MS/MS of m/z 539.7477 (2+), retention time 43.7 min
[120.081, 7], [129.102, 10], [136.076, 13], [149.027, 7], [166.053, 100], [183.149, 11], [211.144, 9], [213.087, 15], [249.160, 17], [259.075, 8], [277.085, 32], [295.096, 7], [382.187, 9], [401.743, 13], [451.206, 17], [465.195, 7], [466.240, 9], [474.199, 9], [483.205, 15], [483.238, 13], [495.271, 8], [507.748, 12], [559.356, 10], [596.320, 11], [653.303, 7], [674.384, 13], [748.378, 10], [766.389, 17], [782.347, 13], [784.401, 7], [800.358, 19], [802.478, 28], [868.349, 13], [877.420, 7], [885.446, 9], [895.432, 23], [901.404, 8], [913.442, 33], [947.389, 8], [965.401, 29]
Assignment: LPFHTSTEM[+15.9949] [99%]
Modifications: oxidation on M9
Precursor error: +0.7 ppm
Cleavages seen: 6 of 8
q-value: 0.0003
Assignments: 166.05 y1, 295.10 y2, 868.35 y7, 965.40 y8, 483.21 y8^2, 211.14 b2, 495.27 b4, 596.32 b5, 784.40 b7, 913.44 b8, 277.09 y2-18, 901.40 y8-64, 947.39 y8-18, 451.21 y8-64^2, 474.20 y8-18^2, 766.39 b7-18, 895.43 b8-18, 183.15 a2, 885.45 a8, 507.75 precursor-64^2, 382.19 int(PFH), 483.24 int(PFHT), 120.08 imm F

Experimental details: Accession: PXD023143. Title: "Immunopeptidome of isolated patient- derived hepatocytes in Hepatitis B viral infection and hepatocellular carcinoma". Source species: Homo sapiens. Take into account that no protease digestion was applied to these peptides. Fragmentation: HCD; instrument: Orbitrap Fusion Lumos.